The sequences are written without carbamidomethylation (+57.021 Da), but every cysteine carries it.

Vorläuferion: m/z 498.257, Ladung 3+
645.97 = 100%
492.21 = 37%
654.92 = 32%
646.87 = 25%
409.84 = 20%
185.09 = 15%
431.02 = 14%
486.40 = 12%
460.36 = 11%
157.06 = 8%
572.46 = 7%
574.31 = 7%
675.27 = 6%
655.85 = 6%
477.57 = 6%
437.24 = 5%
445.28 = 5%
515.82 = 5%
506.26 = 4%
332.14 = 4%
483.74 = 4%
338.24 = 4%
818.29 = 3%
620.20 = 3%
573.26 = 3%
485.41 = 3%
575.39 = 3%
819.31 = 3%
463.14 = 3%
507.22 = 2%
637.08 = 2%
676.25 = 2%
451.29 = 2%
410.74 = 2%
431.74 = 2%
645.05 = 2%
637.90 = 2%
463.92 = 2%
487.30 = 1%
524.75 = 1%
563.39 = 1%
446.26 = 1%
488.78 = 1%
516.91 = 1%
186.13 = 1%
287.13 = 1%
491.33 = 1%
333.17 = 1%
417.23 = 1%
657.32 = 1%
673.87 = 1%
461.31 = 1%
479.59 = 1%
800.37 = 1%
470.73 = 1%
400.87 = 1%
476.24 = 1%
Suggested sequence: AIFIETPTNPMMK
Reliability: 0.99
Mods: none; Calculated monoisotopic mass: 1491.7466 Da; Cleavages seen: 7 of 12; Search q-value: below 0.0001; Measured neutral mass: 1491.749 Da; Order not fixed by the main ion series: A1-I2, P7-T8, P10-K13
Peak labels: y4 (506.26), y5 +N (620.20), y7 +PT (818.29), y7^2 (409.84), y8^2 +T (460.36), y11^2 +FIE (654.92), b2 +AI (185.09), b3 +F (332.14), b4 +I (445.28), b5 +E (574.31), b6 +T (675.27), b6^2 (338.24), b8^2 +PT (437.24), y8-18^2 (451.29), y9-18^2 (515.82), y11-18^2 (645.97), a2 (157.06), parent-18^3 (492.21), b4+i (446.26), b5+i (575.39), b6+i (676.25)

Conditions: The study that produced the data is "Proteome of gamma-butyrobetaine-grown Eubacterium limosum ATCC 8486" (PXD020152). The sample under study is from Eubacterium limosum. Sample details: strain: ATCC 8486; genome: CP019962.1; material: cells; treatment: gamma-butyrobetaine as growth substrate; dose: 50 mM; medium: defined anaerobic low salt medium. Enzymatic digestion was performed using trypsin. Recorded on Orbitrap Fusion. Fragment m/z values are accurate only to about 0.5.